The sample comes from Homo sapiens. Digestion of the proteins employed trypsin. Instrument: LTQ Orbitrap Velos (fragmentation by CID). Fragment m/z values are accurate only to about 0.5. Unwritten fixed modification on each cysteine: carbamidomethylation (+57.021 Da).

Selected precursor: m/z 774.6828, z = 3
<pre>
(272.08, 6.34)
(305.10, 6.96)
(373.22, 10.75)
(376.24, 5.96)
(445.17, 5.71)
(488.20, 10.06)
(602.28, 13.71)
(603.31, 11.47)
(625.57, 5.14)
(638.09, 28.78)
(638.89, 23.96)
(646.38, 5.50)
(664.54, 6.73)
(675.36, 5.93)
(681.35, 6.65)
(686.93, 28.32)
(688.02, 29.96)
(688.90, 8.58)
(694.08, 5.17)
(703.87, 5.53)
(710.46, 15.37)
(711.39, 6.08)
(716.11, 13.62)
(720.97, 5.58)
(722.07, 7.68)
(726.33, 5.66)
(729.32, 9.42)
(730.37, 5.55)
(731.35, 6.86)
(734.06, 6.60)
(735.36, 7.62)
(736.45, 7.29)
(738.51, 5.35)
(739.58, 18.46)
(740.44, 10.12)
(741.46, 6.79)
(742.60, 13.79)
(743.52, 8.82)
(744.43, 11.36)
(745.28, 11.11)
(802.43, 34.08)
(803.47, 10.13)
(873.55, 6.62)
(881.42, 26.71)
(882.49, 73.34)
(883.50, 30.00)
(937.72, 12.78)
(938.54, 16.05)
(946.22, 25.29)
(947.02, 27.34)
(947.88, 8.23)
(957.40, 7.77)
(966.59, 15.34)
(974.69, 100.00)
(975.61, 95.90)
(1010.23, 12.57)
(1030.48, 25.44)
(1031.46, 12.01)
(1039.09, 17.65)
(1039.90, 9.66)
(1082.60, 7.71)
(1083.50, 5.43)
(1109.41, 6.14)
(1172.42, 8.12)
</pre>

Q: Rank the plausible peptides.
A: TGSQGQCTQVR(+10.01)VEFMDDTSR(+10.01)
Assignment confidence: 99%

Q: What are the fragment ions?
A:
y(2)	272.08
y(3)	373.22
y(4)	488.20
y(11)^2	688.02
y(13)^2	802.43
y(14)-H2O^2	873.55
y(7)	881.42
y(14)^2	882.49
y(8)	1010.23
y(17)^2	1039.09
y(18)^2	1082.60
y(9)	1109.41

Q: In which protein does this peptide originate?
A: Small ribosomal subunit protein eS28 (RPS28, P62857), residues 21 to 40.

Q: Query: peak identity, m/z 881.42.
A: The peak at m/z 881.42 is y(7): the last 7 residues (FMDDTSR), charge 1+.

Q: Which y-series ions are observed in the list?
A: y2, y3, y4, y7, y8, y9, y11, y13, y14, y17 and y18.

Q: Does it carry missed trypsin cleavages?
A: There are none.